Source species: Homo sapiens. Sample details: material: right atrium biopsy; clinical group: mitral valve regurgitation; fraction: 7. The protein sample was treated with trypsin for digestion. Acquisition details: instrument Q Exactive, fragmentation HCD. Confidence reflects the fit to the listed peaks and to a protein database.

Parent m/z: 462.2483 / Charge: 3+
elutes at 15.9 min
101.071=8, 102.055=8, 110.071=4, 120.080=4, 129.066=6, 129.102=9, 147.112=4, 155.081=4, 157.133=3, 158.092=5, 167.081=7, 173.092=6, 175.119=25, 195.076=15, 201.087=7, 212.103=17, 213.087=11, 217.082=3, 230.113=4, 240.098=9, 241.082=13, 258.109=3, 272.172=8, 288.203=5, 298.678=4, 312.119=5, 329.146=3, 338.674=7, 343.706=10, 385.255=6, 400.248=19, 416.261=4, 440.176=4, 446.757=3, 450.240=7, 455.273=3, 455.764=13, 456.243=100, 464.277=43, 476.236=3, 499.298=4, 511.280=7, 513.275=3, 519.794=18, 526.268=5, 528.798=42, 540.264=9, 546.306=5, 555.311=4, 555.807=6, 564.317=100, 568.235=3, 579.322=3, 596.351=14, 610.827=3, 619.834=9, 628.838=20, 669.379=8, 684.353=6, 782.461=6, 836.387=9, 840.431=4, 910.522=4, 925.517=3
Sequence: QEAEQLRNQIR (confidence 0.99)
Elemental formula: C56H97N21O20
Error: +0.9 ppm
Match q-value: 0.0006
Species: Homo sapiens
Observed mass: 1383.723 Da
Identified fragments:
175.119: y1
288.203: y2
416.261: y3
343.706: y5^2
400.248: y6^2
464.277: y7^2
528.798: y8^2
564.317: y9^2
628.838: y10^2
258.109: b2
329.146: b3
158.092: y1-NH3
513.275: y4-NH3
669.379: y5-NH3
782.461: y6-NH3
910.522: y7-NH3
455.764: y7-NH3^2
519.794: y8-H2O^2
555.311: y9-H2O^2
555.807: y9-NH3^2
619.834: y10-H2O^2
240.098: b2-H2O
241.082: b2-NH3
312.119: b3-NH3
440.176: b4-H2O
568.235: b5-H2O
476.236: b8-H2O^2
540.264: b9-H2O^2
101.071: a1
230.113: a2
456.243: precursor-H2O^3
173.092: EA-CO internal
201.087: EA internal
102.055: imm(E)